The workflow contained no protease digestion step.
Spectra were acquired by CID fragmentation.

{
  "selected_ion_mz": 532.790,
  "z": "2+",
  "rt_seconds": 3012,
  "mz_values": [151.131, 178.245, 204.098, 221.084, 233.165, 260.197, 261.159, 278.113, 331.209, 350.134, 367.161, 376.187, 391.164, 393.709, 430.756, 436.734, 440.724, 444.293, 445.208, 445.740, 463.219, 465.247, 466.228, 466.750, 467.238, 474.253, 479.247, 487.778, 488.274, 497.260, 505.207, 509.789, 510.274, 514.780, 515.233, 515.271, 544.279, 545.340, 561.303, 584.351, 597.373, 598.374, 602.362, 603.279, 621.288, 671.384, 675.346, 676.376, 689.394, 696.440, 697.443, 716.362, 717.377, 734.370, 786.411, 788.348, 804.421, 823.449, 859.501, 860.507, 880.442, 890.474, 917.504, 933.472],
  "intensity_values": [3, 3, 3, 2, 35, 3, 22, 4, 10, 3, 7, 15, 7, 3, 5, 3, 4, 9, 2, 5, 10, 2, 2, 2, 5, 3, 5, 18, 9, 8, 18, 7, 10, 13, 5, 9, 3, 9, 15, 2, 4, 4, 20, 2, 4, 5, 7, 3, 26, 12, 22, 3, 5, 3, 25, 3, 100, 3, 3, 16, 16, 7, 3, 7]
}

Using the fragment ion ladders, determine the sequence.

Charge 2+ and m/z 532.790 put the neutral mass of the precursor at 1063.565 Da.

Take water plus a proton (19.018) as the start and read the y series from the C-terminus:
y(n) 331.209: +312.191 = possibly R + R
y(n) 444.293: +113.084 = L/I
y(n) 545.340: +101.047 = T
y(n) 602.362: +57.022 = G
y(n) 689.394: +87.032 = S
y(n) 804.421: +115.027 = D
y(n) 917.504: +113.083 = L/I
Beyond the last y ion, up to the whole peptide (MH+): 147.07 = F

b series, read from the N-terminus, beginning at a proton (1.007):
b2 261.159: +260.152 = maybe F + L/I; order not shown
b3 376.187: +115.028 = D
b4 463.219: +87.032 = S
b6 621.288: +158.069 = maybe A + S, or G + T; order not shown
b7 734.370: +113.082 = L/I
b8 890.474: +156.104 = R
From: last b ion; to: whole peptide (MH+ - H2O); difference: 156.09 = maybe R, or G + V; order not shown

These steps get as far as FLDSGTLR(156.09 Da), leaving the gaps open. I and L are not distinguished.

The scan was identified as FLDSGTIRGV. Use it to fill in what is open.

156.09 Da is GV, whose residues add up to 156.090.
Its calculated mass is 1063.566 Da, and the precursor gives 1063.565.

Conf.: 99%
Labelled peaks: 331.209 y3 +RGV, 444.293 y4 +I, 545.340 y5 +T, 602.362 y6 +G, 689.394 y7 +S, 804.421 y8 +D, 917.504 y9 +L, 261.159 b2 +FL, 376.187 b3 +D, 463.219 b4 +S, 621.288 b6 +GT, 734.370 b7 +I, 890.474 b8 +R, 445.740 b8++, 474.253 b9++ +G, 584.351 y6-H2O, 671.384 y7-H2O, 786.411 y8-H2O, 393.709 y8-H2O++, 445.208 b4-H2O, 603.279 b6-H2O, 716.362 b7-H2O, 436.734 b8-H2O++, 465.247 b9-H2O++, 233.165 a2
Apparently also in the isolation window: RIIDVVYNA [z=2] - 204.098 y2, 367.161 y3, 466.228 y4, 597.373 b5, 696.440 b6, 859.501 b7